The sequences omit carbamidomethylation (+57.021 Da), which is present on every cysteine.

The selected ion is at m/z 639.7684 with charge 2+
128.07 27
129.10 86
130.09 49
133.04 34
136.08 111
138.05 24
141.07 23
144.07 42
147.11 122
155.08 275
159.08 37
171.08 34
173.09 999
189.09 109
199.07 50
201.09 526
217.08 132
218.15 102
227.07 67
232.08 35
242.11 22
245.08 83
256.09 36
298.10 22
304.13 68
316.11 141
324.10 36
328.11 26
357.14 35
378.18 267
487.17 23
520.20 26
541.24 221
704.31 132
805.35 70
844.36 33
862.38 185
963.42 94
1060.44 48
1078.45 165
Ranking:
#1 AEDTGTYYCAK [high]
PTMs: only the fixed ones; Calculated monoisotopic mass: 1277.5234 Da; Backbone bonds with an ion: 9 of 10; Neutral mass: 1277.522 Da; Order not fixed by the main ion series: A1-E2
Annotated peaks: [(129.10, "y1-H2O"), (130.09, "y1-NH3"), (133.04, "immonium C(cam)"), (136.08, "immonium Y"), (141.07, "int(TG-H2O)"), (147.11, "y1"), (159.08, "int(TG)"), (173.09, "a2"), (189.09, "int(DT-CO)"), (199.07, "int(DT-H2O)"), (201.09, "b2"), (217.08, "int(DT)"), (218.15, "y2"), (227.07, "int(ED-H2O)"), (232.08, "int(CA)"), (245.08, "int(ED)"), (298.10, "b3-H2O"), (316.11, "b3"), (324.10, "int(YC)"), (378.18, "y3"), (487.17, "int(YYC)"), (541.24, "y4"), (704.31, "y5"), (805.35, "y6"), (844.36, "y7-H2O"), (862.38, "y7"), (963.42, "y8"), (1060.44, "y9-H2O"), (1078.45, "y9")]

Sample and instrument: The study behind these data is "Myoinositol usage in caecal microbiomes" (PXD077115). The sample was prepared from Gallus gallus. The sample: material: enrichment culture cell pellet from caecal digesta; treatment: 13C-labelled myo-inositol, 1 mM; dose: 1 mM; time: 8 hour incubation; medium: anaerobic minimal medium, 39 °C. Protease: trypsin. Recorded with HCD fragmentation (instrument: Q Exactive HF).